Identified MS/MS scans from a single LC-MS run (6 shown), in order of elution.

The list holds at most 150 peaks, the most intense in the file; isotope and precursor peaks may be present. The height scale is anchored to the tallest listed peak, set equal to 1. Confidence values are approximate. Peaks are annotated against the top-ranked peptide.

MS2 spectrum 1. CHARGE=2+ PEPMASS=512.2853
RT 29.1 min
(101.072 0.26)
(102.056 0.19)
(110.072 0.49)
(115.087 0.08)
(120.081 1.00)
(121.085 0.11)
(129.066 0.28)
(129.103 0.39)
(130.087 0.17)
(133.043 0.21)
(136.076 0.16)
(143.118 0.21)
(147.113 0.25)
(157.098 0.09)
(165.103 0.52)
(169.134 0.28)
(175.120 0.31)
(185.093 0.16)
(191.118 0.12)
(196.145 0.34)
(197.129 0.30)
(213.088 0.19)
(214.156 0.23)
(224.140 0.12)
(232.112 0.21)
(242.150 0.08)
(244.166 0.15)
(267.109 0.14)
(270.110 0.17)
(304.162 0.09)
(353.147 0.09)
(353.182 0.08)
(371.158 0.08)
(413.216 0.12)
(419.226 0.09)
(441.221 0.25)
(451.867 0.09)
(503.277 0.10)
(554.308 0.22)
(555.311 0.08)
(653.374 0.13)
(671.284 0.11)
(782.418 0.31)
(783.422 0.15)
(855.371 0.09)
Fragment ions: 175.120 [y1], 304.162 [y2], 441.221 [y3], 554.308 [y4], 653.374 [y5], 782.418 [y6], 242.150 [b2], 224.140 [b2-H2O], 353.182 [b3-H2O], 101.072 [a1], 214.156 [a2], 503.277 [prec-H2O^2+], 102.056 [Imm-E], 110.072 [Imm-H], 555.311 [y4 M+1], 783.422 [y6 M+1]
What it could be:
* QIEVLHER (confidence 99%)
Calculated mass: 1022.5509 Da
Precursor neutral mass: 1022.556 Da

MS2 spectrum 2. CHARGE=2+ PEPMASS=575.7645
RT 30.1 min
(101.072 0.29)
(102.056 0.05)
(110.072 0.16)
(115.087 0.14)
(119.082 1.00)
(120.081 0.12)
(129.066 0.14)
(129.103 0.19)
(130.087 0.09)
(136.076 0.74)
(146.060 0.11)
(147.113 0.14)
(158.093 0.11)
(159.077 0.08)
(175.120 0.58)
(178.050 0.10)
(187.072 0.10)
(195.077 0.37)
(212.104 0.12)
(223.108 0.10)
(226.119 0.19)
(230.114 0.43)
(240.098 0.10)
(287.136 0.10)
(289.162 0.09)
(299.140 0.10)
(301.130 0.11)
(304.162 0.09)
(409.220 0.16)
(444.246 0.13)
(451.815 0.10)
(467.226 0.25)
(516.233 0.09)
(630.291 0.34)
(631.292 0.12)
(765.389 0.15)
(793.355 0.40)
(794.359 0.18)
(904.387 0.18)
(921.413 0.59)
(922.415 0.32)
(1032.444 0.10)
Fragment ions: 175.120 [y1], 304.162 [y2], 467.226 [y3], 630.291 [y4], 793.355 [y5], 921.413 [y6], 230.114 [b2], 158.093 [y1-NH3], 287.136 [y2-NH3], 904.387 [y6-NH3], 1032.444 [y7-NH3], 516.233 [y7-H2O^2+], 212.104 [b2-H2O], 101.072 [Imm-Q], 102.056 [Imm-E], 136.076 [Imm-Y], 631.292 [y4 M+1], 794.359 [y5 M+1], 922.415 [y6 M+1]
What it could be:
* TQQYYYER (confidence 99%)
Calculated mass: 1149.5091 Da
Precursor neutral mass: 1149.514 Da

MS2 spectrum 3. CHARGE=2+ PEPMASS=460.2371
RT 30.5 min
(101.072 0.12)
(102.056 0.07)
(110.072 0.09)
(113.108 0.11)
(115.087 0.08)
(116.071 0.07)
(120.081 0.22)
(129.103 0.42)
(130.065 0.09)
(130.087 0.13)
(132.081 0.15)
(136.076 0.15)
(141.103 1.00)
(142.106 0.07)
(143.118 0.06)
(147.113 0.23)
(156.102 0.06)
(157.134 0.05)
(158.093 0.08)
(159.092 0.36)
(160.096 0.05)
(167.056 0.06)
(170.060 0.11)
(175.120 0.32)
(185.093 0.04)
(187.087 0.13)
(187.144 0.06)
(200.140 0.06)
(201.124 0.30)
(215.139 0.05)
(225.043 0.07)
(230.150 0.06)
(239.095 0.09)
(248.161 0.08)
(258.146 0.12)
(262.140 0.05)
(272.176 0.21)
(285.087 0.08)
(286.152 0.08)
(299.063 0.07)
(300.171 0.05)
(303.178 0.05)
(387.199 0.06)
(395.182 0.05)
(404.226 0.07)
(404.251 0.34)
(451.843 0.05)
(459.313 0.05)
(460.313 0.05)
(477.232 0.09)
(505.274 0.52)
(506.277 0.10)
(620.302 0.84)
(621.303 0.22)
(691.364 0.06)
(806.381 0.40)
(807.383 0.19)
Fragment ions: 175.120 [y1], 303.178 [y2], 404.226 [y3], 505.274 [y4], 620.302 [y5], 806.381 [y6], 300.171 [b2], 158.093 [y1-NH3], 286.152 [y2-NH3], 395.182 [y6-NH3^2+], 272.176 [a2], 101.072 [Imm-Q], 159.092 [Imm-W], 160.096 [Imm-W M+1], 506.277 [y4 M+1], 621.303 [y5 M+1], 807.383 [y6 M+1]
What it could be:
* IWDTTQR (confidence 99%)
Calculated mass: 918.4559 Da
Precursor neutral mass: 918.460 Da

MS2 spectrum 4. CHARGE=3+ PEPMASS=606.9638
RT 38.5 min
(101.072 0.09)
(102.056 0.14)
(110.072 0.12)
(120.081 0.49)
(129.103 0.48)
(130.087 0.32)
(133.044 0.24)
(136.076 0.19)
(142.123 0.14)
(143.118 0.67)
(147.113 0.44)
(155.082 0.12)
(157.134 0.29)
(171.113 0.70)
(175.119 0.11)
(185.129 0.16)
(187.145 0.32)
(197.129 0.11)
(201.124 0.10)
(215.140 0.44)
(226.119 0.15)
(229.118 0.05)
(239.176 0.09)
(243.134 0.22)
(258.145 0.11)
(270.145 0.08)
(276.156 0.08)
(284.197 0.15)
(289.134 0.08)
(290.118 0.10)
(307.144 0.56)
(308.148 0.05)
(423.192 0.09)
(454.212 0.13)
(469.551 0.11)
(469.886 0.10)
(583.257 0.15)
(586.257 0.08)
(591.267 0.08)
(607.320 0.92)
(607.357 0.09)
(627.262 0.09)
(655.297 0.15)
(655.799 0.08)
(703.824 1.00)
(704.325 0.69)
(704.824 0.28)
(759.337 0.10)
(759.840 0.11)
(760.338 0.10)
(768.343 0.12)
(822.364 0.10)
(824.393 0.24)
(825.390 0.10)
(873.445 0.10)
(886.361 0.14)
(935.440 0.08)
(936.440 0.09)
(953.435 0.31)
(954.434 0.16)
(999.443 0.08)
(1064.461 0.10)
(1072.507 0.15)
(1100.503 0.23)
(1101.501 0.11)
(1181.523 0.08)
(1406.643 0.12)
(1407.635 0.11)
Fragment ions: 147.113 [y1], 307.144 [y2], 454.212 [y3], 583.257 [y4], 1181.523 [y9], 591.267 [y9^2+], 655.297 [y11^2+], 1406.643 [y12], 703.824 [y12^2+], 768.343 [y13^2+], 171.113 [b2], 284.197 [b3], 129.103 [y1-H2O], 130.087 [y1-NH3], 289.134 [y2-H2O], 290.118 [y2-NH3], 759.337 [y13-H2O^2+], 143.118 [a2], 155.082 [PG internal], 157.134 [AI-CO internal], 185.129 [AI internal], 215.140 [IE-CO internal], 226.119 [PGA internal], 243.134 [IE internal], 102.056 [Imm-E], 120.081 [Imm-F], 133.044 [Imm-C(cam)], 308.148 [y2 M+1], 655.799 [y11^2+ M+1], 704.325 [y12^2+ M+1], 704.824 [y12^2+ M+2], 759.840 [y13-H2O^2+ M+1], 760.338 [y13-H2O^2+ M+2], 1407.635 [y12 M+1]
What it could be:
* VAIEPGAPRETDEFC[Carbamidomethyl]K (confidence 99%)
Calculated mass: 1817.8618 Da
Precursor neutral mass: 1817.870 Da

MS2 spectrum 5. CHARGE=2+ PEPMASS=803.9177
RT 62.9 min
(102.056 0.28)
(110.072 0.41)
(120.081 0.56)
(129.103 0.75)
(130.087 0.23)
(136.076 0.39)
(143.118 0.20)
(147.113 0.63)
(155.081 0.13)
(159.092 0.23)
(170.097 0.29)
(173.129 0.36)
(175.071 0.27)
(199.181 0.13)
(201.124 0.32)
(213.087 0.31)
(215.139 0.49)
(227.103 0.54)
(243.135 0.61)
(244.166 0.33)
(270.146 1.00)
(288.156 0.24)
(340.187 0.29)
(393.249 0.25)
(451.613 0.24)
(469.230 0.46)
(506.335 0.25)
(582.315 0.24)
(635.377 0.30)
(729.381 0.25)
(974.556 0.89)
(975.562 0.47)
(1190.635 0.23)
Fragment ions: 147.113 [y1], 393.249 [y3], 506.335 [y4], 635.377 [y5], 974.556 [y8], 1190.635 [y10], 175.071 [b2], 288.156 [b3], 129.103 [y1-H2O], 130.087 [y1-NH3], 270.146 [b3-H2O], 173.129 [SI-CO internal], 201.124 [SI internal], 213.087 [DP internal], 215.139 [IE-CO internal], 227.103 [PE internal], 243.135 [IE internal], 340.187 [PEI internal], 469.230 [PEIE internal], 582.315 [PEIEL internal], 729.381 [PEIELF internal], 102.056 [Imm-E], 120.081 [Imm-F], 975.562 [y8 M+1]
What it could be:
* SSIETDPEIELFVK (confidence 99%)
Calculated mass: 1605.8138 Da
Precursor neutral mass: 1605.821 Da

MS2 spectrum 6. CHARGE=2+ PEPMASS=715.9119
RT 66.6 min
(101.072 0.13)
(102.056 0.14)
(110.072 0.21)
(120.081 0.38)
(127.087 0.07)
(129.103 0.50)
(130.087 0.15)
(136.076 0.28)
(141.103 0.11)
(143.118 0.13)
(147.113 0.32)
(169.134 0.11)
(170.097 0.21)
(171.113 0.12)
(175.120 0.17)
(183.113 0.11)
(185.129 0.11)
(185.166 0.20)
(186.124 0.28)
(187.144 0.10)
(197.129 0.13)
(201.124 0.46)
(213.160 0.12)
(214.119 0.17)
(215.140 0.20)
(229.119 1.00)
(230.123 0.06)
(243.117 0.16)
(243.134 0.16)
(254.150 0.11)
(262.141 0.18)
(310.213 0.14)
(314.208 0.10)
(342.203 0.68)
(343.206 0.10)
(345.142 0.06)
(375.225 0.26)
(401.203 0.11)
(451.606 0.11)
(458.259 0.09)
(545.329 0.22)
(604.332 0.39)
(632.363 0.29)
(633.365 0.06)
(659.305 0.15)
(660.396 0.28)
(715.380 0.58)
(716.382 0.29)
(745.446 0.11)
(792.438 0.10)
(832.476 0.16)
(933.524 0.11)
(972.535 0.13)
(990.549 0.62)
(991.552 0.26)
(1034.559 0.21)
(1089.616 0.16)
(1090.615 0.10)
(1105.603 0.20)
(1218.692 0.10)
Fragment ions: 147.113 [y1], 262.141 [y2], 375.225 [y3], 545.329 [y5], 632.363 [y6], 745.446 [y7], 832.476 [y8], 933.524 [y9], 990.549 [y10], 1089.616 [y11], 229.119 [b2], 342.203 [b3], 129.103 [y1-H2O], 130.087 [y1-NH3], 458.259 [y9-H2O^2+], 972.535 [y10-H2O], 201.124 [a2], 314.208 [a3], 143.118 [GI-CO internal], 171.113 [GI internal], 185.166 [LV-CO internal], 213.160 [LV internal], 230.123 [b2 M+1], 343.206 [b3 M+1], 633.365 [y6 M+1], 991.552 [y10 M+1], 1090.615 [y11 M+1]
What it could be:
* IDLVGTSISGILDK (confidence 99%)
Calculated mass: 1429.8028 Da
Precursor neutral mass: 1429.809 Da

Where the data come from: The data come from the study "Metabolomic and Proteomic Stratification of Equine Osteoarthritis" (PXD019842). Sample origin: Equus caballus. The sample: material: synovial fluid; extract: ProteoMiner depleted. Proteins were digested with trypsin. Instrument | Q Exactive.